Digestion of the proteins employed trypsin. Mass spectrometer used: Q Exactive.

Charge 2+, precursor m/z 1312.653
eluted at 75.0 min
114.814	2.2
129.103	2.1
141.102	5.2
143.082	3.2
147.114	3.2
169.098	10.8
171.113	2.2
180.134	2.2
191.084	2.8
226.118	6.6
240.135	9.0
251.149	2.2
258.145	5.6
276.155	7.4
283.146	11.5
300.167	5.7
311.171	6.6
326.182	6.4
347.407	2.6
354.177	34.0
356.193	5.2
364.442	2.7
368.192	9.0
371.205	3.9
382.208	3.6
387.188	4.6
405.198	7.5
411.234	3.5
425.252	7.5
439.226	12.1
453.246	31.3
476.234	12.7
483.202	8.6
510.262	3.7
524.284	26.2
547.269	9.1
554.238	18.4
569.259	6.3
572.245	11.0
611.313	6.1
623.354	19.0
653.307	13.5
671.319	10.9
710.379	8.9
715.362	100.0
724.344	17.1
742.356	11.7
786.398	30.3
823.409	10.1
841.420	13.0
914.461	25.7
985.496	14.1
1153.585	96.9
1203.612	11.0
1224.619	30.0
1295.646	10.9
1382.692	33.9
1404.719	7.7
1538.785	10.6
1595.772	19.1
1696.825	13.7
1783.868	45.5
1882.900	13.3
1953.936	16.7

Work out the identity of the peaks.
147.114 y1 | 276.155 y2 | 405.198 y3 | 476.234 y4 | 547.269 y5 | 715.362 y7 | 786.398 y8 | 914.461 y10 | 985.496 y11 | 1153.585 y13 | 1224.619 y14 | 1295.646 y15 | 1382.692 y16 | 1538.785 y18 | 1696.825 y20 | 1783.868 y21 | 1203.612 y29++ | 572.245 b7 | 671.319 b8 | 742.356 b9 | 841.420 b10 | 129.103 y1-H2O | 258.145 y2-H2O | 387.188 y3-H2O | 483.202 b6-H2O | 554.238 b7-H2O | 653.307 b8-H2O | 724.344 b9-H2O | 823.409 b10-H2O | 191.084 a2 | 141.102 internal-PA-CO | 143.082 internal-AA | 169.098 internal-PA | 171.113 internal-AV | 226.118 internal-PAG | 240.135 internal-AAP | 311.171 internal-AAPA | 354.177 internal-PAGGA | 368.192 internal-PAAGA | 439.226 internal-PAAGAA | 453.246 internal-PAGGAV | 569.259 internal-PAAAEE

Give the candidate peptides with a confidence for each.
  SMPAGGAVAVSTGGVSAAPAAGAAPAAAEEK	99%

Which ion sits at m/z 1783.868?
The peak at m/z 1783.868 comes from y21, that is, the last 21 residues (STGGVSAAPAAGAAPAAAEEK), charge 1+.

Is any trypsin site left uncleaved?
Zero missed sites.